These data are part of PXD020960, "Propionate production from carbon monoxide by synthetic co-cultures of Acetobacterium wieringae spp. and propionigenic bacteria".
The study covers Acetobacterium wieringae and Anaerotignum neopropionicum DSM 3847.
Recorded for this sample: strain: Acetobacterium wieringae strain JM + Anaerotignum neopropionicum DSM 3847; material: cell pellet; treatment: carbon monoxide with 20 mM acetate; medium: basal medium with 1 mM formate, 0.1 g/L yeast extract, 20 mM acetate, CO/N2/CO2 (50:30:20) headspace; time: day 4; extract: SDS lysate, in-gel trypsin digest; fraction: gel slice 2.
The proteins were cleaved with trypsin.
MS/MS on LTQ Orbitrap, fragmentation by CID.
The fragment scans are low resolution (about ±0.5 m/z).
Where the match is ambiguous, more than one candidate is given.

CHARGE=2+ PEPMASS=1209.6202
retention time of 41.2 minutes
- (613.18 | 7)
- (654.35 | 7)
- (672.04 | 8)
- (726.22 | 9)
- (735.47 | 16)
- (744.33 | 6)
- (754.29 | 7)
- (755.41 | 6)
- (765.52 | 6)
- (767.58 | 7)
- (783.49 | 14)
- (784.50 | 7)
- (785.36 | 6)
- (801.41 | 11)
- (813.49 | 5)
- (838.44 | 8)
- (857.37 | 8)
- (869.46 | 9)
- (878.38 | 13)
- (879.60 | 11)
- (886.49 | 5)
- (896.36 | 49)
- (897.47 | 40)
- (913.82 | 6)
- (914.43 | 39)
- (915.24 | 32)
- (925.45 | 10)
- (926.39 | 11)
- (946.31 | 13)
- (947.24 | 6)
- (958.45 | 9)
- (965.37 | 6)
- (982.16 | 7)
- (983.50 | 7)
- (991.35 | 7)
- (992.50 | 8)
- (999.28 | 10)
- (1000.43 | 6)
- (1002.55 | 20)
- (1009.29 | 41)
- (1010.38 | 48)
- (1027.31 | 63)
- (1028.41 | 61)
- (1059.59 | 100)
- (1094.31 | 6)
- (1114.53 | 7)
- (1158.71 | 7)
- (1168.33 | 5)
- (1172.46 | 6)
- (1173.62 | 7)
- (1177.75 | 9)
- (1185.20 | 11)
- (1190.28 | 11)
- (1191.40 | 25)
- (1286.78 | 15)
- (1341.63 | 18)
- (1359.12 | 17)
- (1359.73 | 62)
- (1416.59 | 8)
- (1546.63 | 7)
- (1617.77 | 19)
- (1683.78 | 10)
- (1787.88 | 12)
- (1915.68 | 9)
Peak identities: 735.47 [y_8], 1002.55 [y_11 +PGI], 1059.59 [y_12 +G], 1158.71 [y_13 +V], 1286.78 [y_15 +AG], 1617.77 [y_18 +AM(ox)I], 1787.88 [y_20 +GI], 958.45 [y_22++ +GA], 1094.31 [y_25++ +SAI], 801.41 [b_9], 1359.73 [b_15], 1416.59 [b_16 +G], 1683.78 [b_19 +PGI], 613.18 [b_7-H2O], 783.49 [b_9-H2O], 1114.53 [b_12-H2O], 1341.63 [b_15-H2O], 991.35 [a_11], 784.50 [b_9-H2O isotope]
Sequence: AC(cam)SAIGAGIAM(ox)IAGVGPGIGQGFAAGK
ID confidence: good
Mods: carbamidomethylation on C2 and oxidation on M11
Formula: C104H172N30O32S2
Theoretical neutral mass: 2417.2195 Da
Cleavages seen: 9 of 26
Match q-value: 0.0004
Source protein: ATP synthase subunit c (atpE_2, A0A1F2PFR6)
Protein positions: 9-35
Order not fixed by the main ion series: A1-C2, S3-I5, G6-A7, G8-I9, A10-I12, A13-G14, P17-I19, G20-K27